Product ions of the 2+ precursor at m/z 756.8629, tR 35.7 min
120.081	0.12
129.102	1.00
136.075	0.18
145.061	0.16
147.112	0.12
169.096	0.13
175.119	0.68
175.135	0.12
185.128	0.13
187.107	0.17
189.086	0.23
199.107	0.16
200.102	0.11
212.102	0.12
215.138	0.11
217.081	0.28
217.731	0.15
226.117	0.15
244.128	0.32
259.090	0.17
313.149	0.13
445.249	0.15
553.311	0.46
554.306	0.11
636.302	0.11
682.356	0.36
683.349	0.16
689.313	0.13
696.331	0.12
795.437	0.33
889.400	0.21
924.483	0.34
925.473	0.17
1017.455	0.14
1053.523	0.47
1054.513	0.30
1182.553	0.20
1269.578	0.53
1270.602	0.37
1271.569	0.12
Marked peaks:
| m/z | ion |
|---|---|
| 175.12 | y1 +R |
| 553.31 | y4 +SYK |
| 682.36 | y5 +E |
| 795.44 | y6 +L |
| 924.48 | y7 +E |
| 1053.52 | y8 +E |
| 1182.55 | y9 +E |
| 1269.58 | y10 +S |
| 145.06 | b2 +SG |
| 244.13 | b3 +V |
| 226.12 | b3-H2O |
| 313.15 | b4-H2O |
| 169.10 | internal-VS-H2O |
| 187.11 | internal-VS |
| 189.09 | internal-SE-CO |
| 217.08 | internal-SE |
| 136.08 | imm. Y |
Candidate peptides:
- SGVSEEELESYKR [0.99]
Mods: none
Calculated mass: 1511.7104 Da
Explained intensity: 54%
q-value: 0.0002

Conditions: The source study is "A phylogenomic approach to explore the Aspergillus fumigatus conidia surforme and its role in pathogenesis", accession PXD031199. The sample: material: conidial surface peptides (trypsin shaving); medium: potato dextrose agar. Proteins were cut into peptides with trypsin. For these measurements the instrument was Q Exactive HF.